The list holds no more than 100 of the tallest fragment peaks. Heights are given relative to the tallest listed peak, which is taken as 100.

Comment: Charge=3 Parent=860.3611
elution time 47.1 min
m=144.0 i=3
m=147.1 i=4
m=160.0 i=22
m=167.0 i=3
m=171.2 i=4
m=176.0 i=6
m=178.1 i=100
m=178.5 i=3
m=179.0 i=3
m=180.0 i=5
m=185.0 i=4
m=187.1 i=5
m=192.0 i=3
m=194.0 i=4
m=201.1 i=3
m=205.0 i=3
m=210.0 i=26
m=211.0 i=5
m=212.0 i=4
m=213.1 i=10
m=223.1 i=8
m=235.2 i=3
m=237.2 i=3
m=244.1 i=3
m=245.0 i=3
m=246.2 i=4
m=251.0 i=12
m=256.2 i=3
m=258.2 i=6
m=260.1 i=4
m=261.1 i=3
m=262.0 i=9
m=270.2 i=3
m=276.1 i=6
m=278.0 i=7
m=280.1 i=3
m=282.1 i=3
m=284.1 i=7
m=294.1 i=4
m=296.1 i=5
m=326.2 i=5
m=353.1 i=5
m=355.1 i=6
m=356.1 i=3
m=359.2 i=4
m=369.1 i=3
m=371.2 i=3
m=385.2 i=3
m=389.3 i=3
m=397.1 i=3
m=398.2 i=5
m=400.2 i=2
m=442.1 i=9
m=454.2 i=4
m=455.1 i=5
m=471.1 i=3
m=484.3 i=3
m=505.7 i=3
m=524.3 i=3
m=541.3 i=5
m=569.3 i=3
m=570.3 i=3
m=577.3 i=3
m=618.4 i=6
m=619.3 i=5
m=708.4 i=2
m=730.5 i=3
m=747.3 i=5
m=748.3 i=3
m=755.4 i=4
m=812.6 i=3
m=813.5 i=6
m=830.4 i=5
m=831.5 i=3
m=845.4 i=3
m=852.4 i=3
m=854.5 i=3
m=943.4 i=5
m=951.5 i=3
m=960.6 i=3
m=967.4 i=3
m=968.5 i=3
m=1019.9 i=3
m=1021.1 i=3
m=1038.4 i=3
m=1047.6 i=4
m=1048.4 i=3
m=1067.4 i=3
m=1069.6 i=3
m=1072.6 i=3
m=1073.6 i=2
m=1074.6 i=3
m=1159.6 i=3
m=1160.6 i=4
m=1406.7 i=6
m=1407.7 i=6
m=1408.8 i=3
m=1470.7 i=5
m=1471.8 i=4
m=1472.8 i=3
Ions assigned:
147.1  y1 +K
276.1  y2 +E
389.3  y3 +I
747.3  y6 +END
1019.9  y17++
1069.6  y18++ +V
256.2  b2 +[+57.0215]-TP
442.1  b4 +DA
541.3  b5 +V
1038.4  b18++
258.2  y2-H2O
353.1  b3-H2O
748.3  y6 13C
Best match: [+57.0215]-TPDAVDGC[+57.0215]HVSC[+57.0215]SELM[+15.9949]ENDIEK
Assignment confidence: 35%
Competing matches: n/a
Observed mass: 2578.061 Da

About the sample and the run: The sample was digested using trypsin. Which fragmentation method? HCD. Expect fragment mass errors of up to 0.5 m/z.